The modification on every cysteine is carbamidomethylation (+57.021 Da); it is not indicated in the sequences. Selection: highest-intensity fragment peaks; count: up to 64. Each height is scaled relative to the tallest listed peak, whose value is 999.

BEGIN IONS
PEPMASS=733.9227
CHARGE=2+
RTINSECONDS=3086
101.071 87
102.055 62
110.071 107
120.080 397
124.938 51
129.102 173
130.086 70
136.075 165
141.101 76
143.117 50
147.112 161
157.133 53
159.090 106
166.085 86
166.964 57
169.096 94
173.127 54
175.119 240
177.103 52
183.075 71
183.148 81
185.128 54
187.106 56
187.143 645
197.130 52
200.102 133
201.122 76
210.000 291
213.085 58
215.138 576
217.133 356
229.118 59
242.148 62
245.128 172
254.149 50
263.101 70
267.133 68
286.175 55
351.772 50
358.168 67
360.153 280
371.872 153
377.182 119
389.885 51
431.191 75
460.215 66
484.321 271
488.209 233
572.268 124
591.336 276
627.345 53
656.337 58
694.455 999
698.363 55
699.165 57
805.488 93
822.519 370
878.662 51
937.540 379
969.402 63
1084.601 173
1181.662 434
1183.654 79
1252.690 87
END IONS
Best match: TLAPFDQPLPVLR - almost certain, 99%
Elemental formula: C69H111N17O18 | Error: +1.1 ppm | Intensity explained: 67% | Neutral mass: 1465.831 Da | Residues whose order the peaks leave open: T1-L2, P8-L9, P10-L12
Fragment annotation:
  101.071 imm. Q
  120.080 imm. F
  141.101 int(AP-CO)
  157.133 int(LA-CO)
  169.096 int(AP)
  175.119 y1
  185.128 int(LA)
  187.143 a2
  197.130 b2-H2O
  215.138 b2
  217.133 int(PF-CO)
  245.128 int(PF)
  263.101 int(FD)
  286.175 b3
  360.153 int(PFD)
  431.191 int(APFD)
  484.321 y4
  488.209 int(PFDQ)
  591.336 y10(2+)
  694.455 y6
  805.488 y7-NH3
  822.519 y7
  937.540 y8
  1084.601 y9
  1181.662 y10
  1252.690 y11

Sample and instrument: Proteolysis was carried out with trypsin. The spectra were recorded on Q Exactive HF-X.